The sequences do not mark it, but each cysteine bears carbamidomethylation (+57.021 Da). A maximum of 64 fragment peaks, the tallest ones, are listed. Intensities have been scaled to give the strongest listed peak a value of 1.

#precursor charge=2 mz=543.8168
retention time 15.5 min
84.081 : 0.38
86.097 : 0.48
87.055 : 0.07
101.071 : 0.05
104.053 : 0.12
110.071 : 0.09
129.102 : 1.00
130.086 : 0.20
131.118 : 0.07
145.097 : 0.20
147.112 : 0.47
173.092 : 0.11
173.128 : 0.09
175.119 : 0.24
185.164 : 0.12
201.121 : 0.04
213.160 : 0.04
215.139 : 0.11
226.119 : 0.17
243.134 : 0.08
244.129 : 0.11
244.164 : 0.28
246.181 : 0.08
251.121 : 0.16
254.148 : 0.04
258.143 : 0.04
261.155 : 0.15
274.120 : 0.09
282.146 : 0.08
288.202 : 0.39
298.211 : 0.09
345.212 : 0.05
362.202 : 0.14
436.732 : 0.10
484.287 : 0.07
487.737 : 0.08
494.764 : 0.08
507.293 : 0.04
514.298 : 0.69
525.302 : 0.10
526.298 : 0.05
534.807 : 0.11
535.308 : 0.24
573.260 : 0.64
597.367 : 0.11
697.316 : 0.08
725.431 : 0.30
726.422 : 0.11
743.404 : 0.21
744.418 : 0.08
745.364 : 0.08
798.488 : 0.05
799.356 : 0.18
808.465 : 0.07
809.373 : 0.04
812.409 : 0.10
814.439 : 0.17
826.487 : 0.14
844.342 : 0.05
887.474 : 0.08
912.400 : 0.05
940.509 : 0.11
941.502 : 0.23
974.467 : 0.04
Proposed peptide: VIRDLQTNK
Conf.: 99%
Modified residues: none
Precursor mass error: -0.2 ppm
Backbone bonds with an ion: 6 of 8
Observed mass: 1085.619 Da
Fragment ions: imm(K-NH3) 84.081 | imm(L/I) 86.097 | imm(N) 87.055 | imm(Q) 101.071 | y1-H2O 129.102 | y1-NH3 130.086 | y1 147.112 | a2 185.164 | b2 213.160 | y2-NH3 244.129 | y2 261.155 | y3 362.202 | b4 484.287 | parent-H2O^2 534.807 | parent-NH3^2 535.308 | b5 597.367 | b6 725.431 | b7-H2O 808.465 | b7 826.487 | b8 940.509

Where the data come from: Species: Nasonia vitripennis. Proteins were proteolysed with trypsin. MS instrument: Q Exactive HF.